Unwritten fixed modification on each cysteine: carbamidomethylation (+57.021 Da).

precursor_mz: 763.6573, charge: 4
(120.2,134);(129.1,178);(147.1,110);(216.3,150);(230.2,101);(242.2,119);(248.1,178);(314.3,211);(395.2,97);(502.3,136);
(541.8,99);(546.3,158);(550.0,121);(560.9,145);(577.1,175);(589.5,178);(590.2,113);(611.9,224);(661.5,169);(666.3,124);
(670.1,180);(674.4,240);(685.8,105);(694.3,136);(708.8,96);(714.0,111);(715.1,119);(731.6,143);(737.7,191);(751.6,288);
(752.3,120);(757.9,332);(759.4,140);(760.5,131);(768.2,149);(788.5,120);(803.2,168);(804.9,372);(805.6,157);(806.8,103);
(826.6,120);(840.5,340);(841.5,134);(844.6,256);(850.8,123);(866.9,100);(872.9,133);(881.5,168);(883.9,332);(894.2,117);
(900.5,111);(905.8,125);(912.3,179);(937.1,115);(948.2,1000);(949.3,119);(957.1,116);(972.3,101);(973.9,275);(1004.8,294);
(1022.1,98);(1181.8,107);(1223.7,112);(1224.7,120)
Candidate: LKQAVSEIYKGDEFASQLAEGLQQVATK
Probability: 0.99
Modified residues: none
Molecular formula: C135H219N35O45
Error: +2.5 ppm
Share of listed intensity explained: 41%
Protein: Ferritin-like domain-containing protein (KEC54_06445, A0A1P8QJF5)
Measured neutral mass: 3050.600 Da
Stretches of unproven order: L1-K2, Q3-S6, E7-E13, A19-E20, G21-L22, Q24-A26
Identified fragments:
(120.2,134) = imm(F);(129.1,178) = y1-H2O;(147.1,110) = y1;(216.3,150) = unassigned;(230.2,101) = y2-H2O;(242.2,119) = b2;(248.1,178) = y2;(314.3,211) = b6²⁺;(395.2,97) = unassigned;(502.3,136) = unassigned;
(541.8,99) = unassigned;(546.3,158) = y5;(550.0,121) = unassigned;(560.9,145) = b15³⁺;(577.1,175) = unassigned;(589.5,178) = unassigned;(590.2,113) = unassigned;(611.9,224) = unassigned;(661.5,169) = unassigned;(666.3,124) = unassigned;
(670.1,180) = unassigned;(674.4,240) = y6;(685.8,105) = unassigned;(694.3,136) = unassigned;(708.8,96) = unassigned;(714.0,111) = unassigned;(715.1,119) = unassigned;(731.6,143) = b13²⁺;(737.7,191) = unassigned;(751.6,288) = unassigned;
(752.3,120) = unassigned;(757.9,332) = unassigned;(759.4,140) = precursor-H2O⁴⁺;(760.5,131) = unassigned;(768.2,149) = unassigned;(788.5,120) = unassigned;(803.2,168) = unassigned;(804.9,372) = b14²⁺;(805.6,157) = unassigned;(806.8,103) = unassigned;
(826.6,120) = y8-H2O;(840.5,340) = b15²⁺;(841.5,134) = unassigned;(844.6,256) = y8;(850.8,123) = unassigned;(866.9,100) = unassigned;(872.9,133) = unassigned;(881.5,168) = unassigned;(883.9,332) = b16²⁺;(894.2,117) = unassigned;
(900.5,111) = unassigned;(905.8,125) = unassigned;(912.3,179) = unassigned;(937.1,115) = unassigned;(948.2,1000) = b17²⁺;(949.3,119) = unassigned;(957.1,116) = unassigned;(972.3,101) = unassigned;(973.9,275) = unassigned;(1004.8,294) = b18²⁺;
(1022.1,98) = unassigned;(1181.8,107) = unassigned;(1223.7,112) = unassigned;(1224.7,120) = unassigned

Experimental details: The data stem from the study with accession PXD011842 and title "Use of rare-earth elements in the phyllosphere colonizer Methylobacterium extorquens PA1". Taxonomy: Methylorubrum extorquens PA1. Experimental condition: strain: PA1; material: bacterial cells; setting: in planta (Arabidopsis thaliana phyllosphere). The peptides result from digestion with trypsin. Spectra were recorded on Orbitrap Fusion using HCD fragmentation. Low-resolution MS/MS; allow 0.5 m/z on fragment masses.